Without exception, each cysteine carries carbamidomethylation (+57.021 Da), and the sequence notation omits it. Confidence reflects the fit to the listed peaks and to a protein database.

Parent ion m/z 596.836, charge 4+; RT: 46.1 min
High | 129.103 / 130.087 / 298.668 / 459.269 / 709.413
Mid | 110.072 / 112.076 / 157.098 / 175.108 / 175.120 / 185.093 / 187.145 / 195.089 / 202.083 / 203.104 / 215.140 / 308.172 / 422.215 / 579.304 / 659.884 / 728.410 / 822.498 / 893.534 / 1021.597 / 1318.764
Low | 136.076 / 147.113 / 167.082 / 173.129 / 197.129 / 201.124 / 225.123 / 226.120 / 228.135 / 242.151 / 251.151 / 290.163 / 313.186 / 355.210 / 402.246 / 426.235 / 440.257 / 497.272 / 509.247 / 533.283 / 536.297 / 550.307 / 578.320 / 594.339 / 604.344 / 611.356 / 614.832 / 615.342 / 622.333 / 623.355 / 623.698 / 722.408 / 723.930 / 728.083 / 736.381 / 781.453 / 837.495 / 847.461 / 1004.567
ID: TTSNLGHLNKPSIQALIHGLNR
Probability correct: 99%
Close rivals: nothing close
Mods: none
Elemental formula: C103H174N34O31
Calculated monoisotopic mass: 2383.3084 Da
Share of listed intensity explained: 64%
Protein match: 26S proteasome non-ATPase regulatory subunit 14 (PSMD14, O00487)
Position in protein: 177-198
Species: Homo sapiens
Measured neutral mass: 2383.315 Da
Order taken from the database: S3-L5, G6-H7, L8-N9, S12-I13, L20-N21
Fragment annotation:
ion	m/z
Imm-H	110.072
int SI-CO	173.129
a2	175.108
y1	175.120
b2-H2O	185.093
int GH	195.089
int SI	201.124
int SN	202.083
b2	203.104
int NL	228.135
int IQ	242.151
int HL	251.151
y5++	298.668
int LGH	308.172
int KPS	313.186
y6++	355.210
y3	402.246
int NLGH	422.215
int PSIQ	426.235
y12+++	440.257
y4	459.269
int PSIQA	497.272
y5-NH3	579.304
y11++	611.356
y17+++	623.355
y12++	659.884
y6	709.413
y13++	723.930
y20+++	728.083
y7	822.498
y15++	837.495
y8	893.534
y9-NH3	1004.567
y9	1021.597
y12	1318.764

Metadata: The sample derives from Homo sapiens. Fragmented using HCD.